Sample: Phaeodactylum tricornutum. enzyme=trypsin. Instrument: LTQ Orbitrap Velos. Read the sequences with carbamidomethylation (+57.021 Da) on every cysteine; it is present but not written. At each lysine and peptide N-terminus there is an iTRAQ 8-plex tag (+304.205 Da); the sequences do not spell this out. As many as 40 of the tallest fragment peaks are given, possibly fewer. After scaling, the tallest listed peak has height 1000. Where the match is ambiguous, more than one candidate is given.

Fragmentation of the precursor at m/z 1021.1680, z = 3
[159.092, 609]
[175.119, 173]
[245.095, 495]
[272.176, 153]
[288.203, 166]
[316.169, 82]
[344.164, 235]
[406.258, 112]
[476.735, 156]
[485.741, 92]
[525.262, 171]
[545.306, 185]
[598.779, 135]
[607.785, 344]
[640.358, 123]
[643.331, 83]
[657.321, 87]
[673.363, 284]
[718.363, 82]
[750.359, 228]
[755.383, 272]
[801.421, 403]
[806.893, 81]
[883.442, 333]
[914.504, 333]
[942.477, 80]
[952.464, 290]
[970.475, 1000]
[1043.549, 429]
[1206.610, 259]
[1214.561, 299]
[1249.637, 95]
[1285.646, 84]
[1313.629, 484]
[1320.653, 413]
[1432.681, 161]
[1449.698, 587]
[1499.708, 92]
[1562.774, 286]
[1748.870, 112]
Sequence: TSFDQSPM(+15.99)VWIENYEIQQQELR, 0.99
Molecular formula: C128[13C]7H205N34[15N]O44S
Calculated mass: 3060.4806 Da
Share of listed intensity explained: 84%
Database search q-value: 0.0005
Protein: Mg-protoporphyrin IX chelatase (chlI, A0A6B9XTZ5)
Location: 232-253
Precursor neutral mass: 3060.482 Da
Fragment matches: y1 +R = 175.119, y2 +L = 288.203, y4 +QE = 545.306, y5 +Q = 673.363, y6 +Q = 801.421, y7 +I = 914.504, y8 +E = 1043.549, y9 +Y = 1206.610, y10 +N = 1320.653, y11 +E = 1449.698, y12 +I = 1562.774, y13 +W = 1748.870, b1 +T = 406.258, b3 +SF = 640.358, b4 +D = 755.383, b5 +Q = 883.442, b6 +S = 970.475, b8 +PM(+15.99) = 1214.561, b9 +V = 1313.629, b10 +W = 1499.708, y11-NH3 = 1432.681, b6-H2O = 952.464, b9-CH4SO = 1249.637, a6 = 942.477, a9 = 1285.646, internal-PM(+15.99) = 245.095, internal-PM(+15.99)V = 344.164, internal-PM(+15.99)VWI = 643.331, immonium W = 159.092